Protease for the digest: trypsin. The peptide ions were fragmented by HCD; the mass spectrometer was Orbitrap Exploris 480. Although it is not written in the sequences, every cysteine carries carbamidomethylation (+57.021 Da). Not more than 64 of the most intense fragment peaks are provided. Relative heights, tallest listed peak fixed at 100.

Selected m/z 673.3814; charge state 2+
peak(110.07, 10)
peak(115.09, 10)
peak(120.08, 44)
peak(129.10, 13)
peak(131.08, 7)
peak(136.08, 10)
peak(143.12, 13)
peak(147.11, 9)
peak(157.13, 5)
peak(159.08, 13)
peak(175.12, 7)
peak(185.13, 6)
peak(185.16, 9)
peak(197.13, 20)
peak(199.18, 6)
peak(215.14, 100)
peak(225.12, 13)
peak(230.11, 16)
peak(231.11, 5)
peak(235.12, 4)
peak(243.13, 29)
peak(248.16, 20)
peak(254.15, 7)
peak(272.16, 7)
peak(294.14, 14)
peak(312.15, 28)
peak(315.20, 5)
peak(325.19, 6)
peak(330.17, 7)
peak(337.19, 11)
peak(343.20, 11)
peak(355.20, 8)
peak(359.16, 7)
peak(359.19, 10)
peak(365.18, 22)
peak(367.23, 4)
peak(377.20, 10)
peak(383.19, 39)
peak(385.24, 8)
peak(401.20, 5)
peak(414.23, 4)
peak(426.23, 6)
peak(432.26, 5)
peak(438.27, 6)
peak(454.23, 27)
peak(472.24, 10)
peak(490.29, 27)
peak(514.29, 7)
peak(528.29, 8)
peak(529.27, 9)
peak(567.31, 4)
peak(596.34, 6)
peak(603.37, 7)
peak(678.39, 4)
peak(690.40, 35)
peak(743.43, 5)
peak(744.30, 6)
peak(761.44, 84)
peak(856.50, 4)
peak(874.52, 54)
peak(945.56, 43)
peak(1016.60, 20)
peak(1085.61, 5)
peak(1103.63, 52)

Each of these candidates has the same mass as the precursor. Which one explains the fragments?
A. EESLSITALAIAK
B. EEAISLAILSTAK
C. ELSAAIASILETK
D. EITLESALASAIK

The peptide is ELSAAIASILETK (C). Ion matches (b and y): 1 for A, 1 for B, 15 for C and 3 for D.

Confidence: 0.99
Assigned peaks: 129.10 is y1-H2O | 131.08 is internal SA-CO | 147.11 is y1 | 157.13 is internal AI-CO | 159.08 is internal SA | 185.13 is internal AI | 215.14 is a2 | 225.12 is b2-H2O | 230.11 is internal SAA | 243.13 is b2 | 248.16 is y2 | 254.15 is internal LSA-H2O | 272.16 is internal LSA | 312.15 is b3-H2O | 330.17 is b3 | 343.20 is internal LSAA | 359.19 is y3-H2O | 377.20 is y3 | 383.19 is b4-H2O | 385.24 is internal IASI | 401.20 is b4 | 454.23 is b5-H2O | 472.24 is b5 | 490.29 is y4 | 567.31 is b6-H2O | 603.37 is y5 | 690.40 is y6 | 743.43 is y7-H2O | 761.44 is y7 | 874.52 is y8 | 945.56 is y9 | 1016.60 is y10 | 1085.61 is y11-H2O | 1103.63 is y11